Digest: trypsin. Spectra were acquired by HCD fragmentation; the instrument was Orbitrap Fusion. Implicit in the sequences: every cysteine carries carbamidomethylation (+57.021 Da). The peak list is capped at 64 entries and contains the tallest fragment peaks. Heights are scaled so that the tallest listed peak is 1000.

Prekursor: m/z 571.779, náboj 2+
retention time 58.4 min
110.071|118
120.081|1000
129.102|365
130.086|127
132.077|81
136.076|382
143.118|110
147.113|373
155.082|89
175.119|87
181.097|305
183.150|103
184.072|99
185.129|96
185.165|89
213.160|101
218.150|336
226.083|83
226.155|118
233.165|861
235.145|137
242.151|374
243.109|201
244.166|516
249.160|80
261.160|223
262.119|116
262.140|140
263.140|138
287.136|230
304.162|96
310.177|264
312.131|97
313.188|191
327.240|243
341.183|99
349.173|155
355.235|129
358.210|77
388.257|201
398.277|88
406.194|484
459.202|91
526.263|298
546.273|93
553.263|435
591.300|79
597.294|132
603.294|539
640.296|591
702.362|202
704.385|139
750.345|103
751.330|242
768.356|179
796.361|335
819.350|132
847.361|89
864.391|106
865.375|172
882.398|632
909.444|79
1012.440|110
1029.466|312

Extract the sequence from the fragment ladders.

Precursor m/z = 571.779, charge = 2+, neutral mass = 1141.543 Da.

With water plus a proton (19.018) as the starting point, the y ladder from the C-terminus reads:
y1 147.113: +128.095 = K
y2 262.140: +115.027 = D
y3 349.173: +87.033 = S
y4 406.194: +57.021 = G
y5 553.263: +147.069 = F
y6 640.296: +87.033 = S
y7 768.356: +128.060 = Q
y8 882.398: +114.042 = N
y9 1029.466: +147.068 = F
The gap from the last y ion to the whole peptide (MH+) is 113.08, which corresponds to L/I

With a calculated mass of 1141.540 Da, IFNQSFGSDK is the matched peptide. Telling L from I takes more than these masses.

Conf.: very strong, 99%
Identified fragments: 120.08 imm F, 129.10 y(1)-18, 130.09 y(1)-17, 147.11 y(1), 233.17 a(2), 243.11 NQ internal, 261.16 b(2), 262.12 FN internal, 262.14 y(2), 349.17 y(3), 406.19 y(4), 553.26 y(5), 640.30 y(6), 750.35 y(7)-18, 751.33 y(7)-17, 768.36 y(7), 864.39 b(8)-17, 865.38 y(8)-17, 882.40 y(8), 1012.44 y(9)-17, 1029.47 y(9)